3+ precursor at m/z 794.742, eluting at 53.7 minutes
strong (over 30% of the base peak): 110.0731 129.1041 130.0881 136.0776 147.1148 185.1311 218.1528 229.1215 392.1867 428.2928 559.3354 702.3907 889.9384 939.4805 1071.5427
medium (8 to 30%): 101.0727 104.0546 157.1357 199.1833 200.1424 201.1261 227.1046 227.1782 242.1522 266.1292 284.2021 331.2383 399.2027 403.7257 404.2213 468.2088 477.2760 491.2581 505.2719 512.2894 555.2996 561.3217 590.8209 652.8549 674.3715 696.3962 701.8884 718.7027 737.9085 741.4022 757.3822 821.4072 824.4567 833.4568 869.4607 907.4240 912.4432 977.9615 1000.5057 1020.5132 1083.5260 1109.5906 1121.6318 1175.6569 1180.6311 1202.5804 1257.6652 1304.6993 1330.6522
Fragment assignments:
m/z 147.1148: y1+ +K
m/z 218.1528: y2+ +A
m/z 331.2383: y3+ +L
m/z 428.2928: y4+ +P
m/z 559.3354: y5+ +M
m/z 696.3962: y6+ +H
m/z 824.4567: y7+ +Q
m/z 939.4805: y8+ +D
m/z 1109.5906: y10+ +GL
m/z 555.2996: y10++
m/z 1180.6311: y11+ +A
m/z 590.8209: y11++
m/z 757.3822: y14++ +MAM
m/z 821.4072: y15++ +Q
m/z 889.9384: y16++ +H
m/z 718.7027: y19+++ +YIV
m/z 229.1215: b2+ +ID
m/z 392.1867: b3+ +Y
m/z 505.2719: b4+ +I
m/z 741.4022: b6+ +VH
m/z 869.4607: b7+ +Q
m/z 1000.5057: b8+ +M
m/z 1071.5427: b9+ +A
m/z 1202.5804: b10+ +M
m/z 1330.6522: b12+ +AG
m/z 912.4432: b16++
m/z 977.9615: b17++ +M
m/z 129.1041: y1-H2O+
m/z 130.0881: y1-NH3+
m/z 200.1424: y2-H2O+
m/z 404.2213: y7-NH3++
m/z 201.1261: a2+
m/z 477.2760: a4+
m/z 157.1357: internal LA-CO
m/z 185.1311: internal LA
m/z 242.1522: internal AGL
m/z 266.1292: internal HQ
m/z 468.2088: internal HQMA
m/z 491.2581: internal DYIV
m/z 101.0727: imm Q
m/z 104.0546: imm M
m/z 110.0731: imm H
m/z 136.0776: imm Y
ID: IDYIVHQMAMAGLDQHMPLAK (99%)
Molecular formula: C105H168N28O29S3
Monoisotopic mass: 2381.1694 Da
Bonds covered: 19 of 20
Species: Carnobacterium maltaromaticum
Observed mass: 2381.204 Da
Residues the ladder does not order: I1-D2

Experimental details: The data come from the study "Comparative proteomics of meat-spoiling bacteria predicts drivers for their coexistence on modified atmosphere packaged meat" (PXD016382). Recorded for this sample: material: bacterial cells; medium: meat simulation medium; time: exponential growth phase. The peptides result from digestion with trypsin. The instrument was Q Exactive HF-X, and the fragmentation method was HCD.